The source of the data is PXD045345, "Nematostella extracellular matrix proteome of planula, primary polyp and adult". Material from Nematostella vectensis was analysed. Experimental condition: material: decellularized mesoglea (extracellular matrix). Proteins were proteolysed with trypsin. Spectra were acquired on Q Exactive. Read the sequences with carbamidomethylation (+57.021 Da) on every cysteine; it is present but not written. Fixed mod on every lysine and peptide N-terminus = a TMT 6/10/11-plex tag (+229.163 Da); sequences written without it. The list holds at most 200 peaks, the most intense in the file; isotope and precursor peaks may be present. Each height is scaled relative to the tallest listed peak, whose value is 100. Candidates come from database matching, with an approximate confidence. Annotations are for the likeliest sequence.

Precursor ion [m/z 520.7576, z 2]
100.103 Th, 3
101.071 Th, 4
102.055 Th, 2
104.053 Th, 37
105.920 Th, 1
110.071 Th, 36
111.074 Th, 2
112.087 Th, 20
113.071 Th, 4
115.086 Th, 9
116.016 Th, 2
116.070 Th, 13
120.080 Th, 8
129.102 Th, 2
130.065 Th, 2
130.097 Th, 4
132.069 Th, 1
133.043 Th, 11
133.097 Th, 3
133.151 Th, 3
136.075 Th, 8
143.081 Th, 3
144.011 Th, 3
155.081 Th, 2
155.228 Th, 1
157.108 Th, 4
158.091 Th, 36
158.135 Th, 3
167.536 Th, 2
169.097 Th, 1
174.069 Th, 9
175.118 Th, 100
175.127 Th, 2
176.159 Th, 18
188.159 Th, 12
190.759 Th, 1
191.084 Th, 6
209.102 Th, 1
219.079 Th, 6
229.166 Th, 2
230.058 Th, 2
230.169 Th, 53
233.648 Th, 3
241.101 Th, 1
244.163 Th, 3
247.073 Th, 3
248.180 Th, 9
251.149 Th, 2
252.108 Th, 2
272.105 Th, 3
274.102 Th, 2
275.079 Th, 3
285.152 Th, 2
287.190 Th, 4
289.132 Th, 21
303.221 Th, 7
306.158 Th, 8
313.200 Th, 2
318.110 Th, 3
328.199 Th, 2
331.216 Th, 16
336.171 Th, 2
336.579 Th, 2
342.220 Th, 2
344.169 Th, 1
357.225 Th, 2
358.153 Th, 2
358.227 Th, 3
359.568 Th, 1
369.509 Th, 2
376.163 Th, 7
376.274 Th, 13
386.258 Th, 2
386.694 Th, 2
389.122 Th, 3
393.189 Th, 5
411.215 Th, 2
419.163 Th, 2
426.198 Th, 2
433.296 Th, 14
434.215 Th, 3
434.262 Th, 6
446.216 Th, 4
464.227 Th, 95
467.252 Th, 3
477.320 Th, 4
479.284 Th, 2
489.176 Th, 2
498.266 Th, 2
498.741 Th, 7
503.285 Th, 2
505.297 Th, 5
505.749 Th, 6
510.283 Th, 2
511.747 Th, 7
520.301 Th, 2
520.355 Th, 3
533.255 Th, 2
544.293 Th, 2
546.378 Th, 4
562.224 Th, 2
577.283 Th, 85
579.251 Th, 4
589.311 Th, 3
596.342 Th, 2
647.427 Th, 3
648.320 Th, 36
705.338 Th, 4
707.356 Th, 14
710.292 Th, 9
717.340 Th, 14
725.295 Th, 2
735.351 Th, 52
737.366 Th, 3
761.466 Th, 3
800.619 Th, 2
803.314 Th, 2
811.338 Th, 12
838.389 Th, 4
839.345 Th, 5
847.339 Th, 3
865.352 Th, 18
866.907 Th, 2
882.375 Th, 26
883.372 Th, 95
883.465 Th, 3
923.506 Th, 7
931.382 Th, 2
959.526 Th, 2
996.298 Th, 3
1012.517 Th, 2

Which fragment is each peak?
y1 +R = 175.118; y2 +M = 306.158; y3 +S = 393.189; y4 +A = 464.227; y5 +D = 579.251; y6 +M = 710.292; b1 +T = 331.216; b3 +MD = 577.283; b4 +A = 648.320; b5 +S = 735.351; y1-H2O = 157.108; y1-NH3 = 158.091; y2-NH3 = 289.132; y3-NH3 = 376.163; y4-H2O = 446.216; y5-NH3 = 562.224; b5-H2O = 717.340; a1 = 303.221; a2 = 434.262; a5 = 707.356; prec-H2O++ = 511.747; internal SM-CO = 191.084; internal SM = 219.079; internal MD = 247.073; internal DAS = 274.102; internal MDA = 318.110; M immonium = 104.053; R-NH3 immonium = 112.087; cleaved tag = 230.169

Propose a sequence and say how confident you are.
TMDASMR
Conf.: 0.99

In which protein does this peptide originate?
Aldehyde dehydrogenase domain-containing protein (NEMVEDRAFT_v1g181421, A7RSB4), residues 74 to 80 (not unique: other genes encoding it, 1).

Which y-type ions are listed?
y1, y2, y3, y4, y5 and y6.

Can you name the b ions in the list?
b1, b3, b4 and b5.

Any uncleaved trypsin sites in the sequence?
No missed cleavages.